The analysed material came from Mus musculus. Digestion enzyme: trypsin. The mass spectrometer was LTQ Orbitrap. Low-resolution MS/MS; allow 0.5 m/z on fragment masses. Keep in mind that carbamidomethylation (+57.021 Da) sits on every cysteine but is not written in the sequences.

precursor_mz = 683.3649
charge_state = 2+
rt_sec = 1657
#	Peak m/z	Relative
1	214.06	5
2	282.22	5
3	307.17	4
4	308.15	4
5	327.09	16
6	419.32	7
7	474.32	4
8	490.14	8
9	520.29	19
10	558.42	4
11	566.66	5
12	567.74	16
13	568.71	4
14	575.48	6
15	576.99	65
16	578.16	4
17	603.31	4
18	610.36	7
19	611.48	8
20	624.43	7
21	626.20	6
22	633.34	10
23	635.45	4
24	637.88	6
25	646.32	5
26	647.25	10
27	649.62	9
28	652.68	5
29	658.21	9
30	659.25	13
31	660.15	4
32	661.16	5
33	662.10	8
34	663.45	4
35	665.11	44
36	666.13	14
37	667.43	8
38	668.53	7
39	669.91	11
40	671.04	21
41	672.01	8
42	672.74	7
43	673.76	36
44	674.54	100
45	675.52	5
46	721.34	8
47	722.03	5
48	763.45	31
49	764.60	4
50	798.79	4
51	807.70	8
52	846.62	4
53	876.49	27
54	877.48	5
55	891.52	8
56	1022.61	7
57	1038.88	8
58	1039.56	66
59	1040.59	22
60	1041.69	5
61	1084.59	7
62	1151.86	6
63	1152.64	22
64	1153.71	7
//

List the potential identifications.
NVIYINETHTR(+6)
Estimated confidence: 0.99

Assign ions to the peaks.
282.22 y(2)
419.32 y(3)
520.29 y(4)
763.45 y(6)
876.49 y(7)
1039.56 y(8)
1152.64 y(9)
576.99 y(9)++
214.06 b(2)
327.09 b(3)
490.14 b(4)
603.31 b(5)
1084.59 b(9)
1022.61 y(8)-NH3
575.48 a(5)
674.54 precursor-H2O++
764.60 y(6) M+1
877.48 y(7) M+1
1040.59 y(8) M+1
1153.71 y(9) M+1

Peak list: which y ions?
y2, y3, y4, y6, y7, y8 and y9.

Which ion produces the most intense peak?
m/z 674.54 is precursor-H2O++: the whole peptide after loss of water.